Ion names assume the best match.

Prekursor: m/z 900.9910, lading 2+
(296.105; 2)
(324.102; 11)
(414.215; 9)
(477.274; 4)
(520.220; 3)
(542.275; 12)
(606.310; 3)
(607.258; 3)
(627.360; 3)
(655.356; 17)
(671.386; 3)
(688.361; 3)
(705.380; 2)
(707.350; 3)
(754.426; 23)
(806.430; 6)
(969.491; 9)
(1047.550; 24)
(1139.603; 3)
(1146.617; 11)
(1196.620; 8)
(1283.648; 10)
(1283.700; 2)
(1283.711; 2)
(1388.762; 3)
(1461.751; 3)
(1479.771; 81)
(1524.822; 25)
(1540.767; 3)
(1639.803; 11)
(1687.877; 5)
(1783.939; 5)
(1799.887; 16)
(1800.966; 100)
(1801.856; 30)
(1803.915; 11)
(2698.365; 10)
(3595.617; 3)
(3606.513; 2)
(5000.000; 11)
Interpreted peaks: 414.22 is b3; 542.28 is b4; 627.36 is a5; 655.36 is b5; 688.36 is y6; 754.43 is b6; 1047.55 is y9; 1146.62 is y10; 1524.82 is y13; 1687.88 is y14; 1800.97 is p
ID: IYHQIVPYVNENALK
Confidence: 99%
Alternative assignments: none in contention
PTMs: none; Mass error: +5.8 ppm; Matched intensity: 47%; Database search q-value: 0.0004; Neutral mass: 1799.967 Da

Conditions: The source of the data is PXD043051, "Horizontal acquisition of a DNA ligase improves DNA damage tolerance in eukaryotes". organism=Adineta vaga. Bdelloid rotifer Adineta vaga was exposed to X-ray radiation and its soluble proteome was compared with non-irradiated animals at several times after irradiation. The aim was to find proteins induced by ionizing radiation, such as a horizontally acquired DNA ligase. The sample: material: whole animal soluble protein extract. Digested with trypsin. Measurements were performed with timsTOF Pro as the instrument.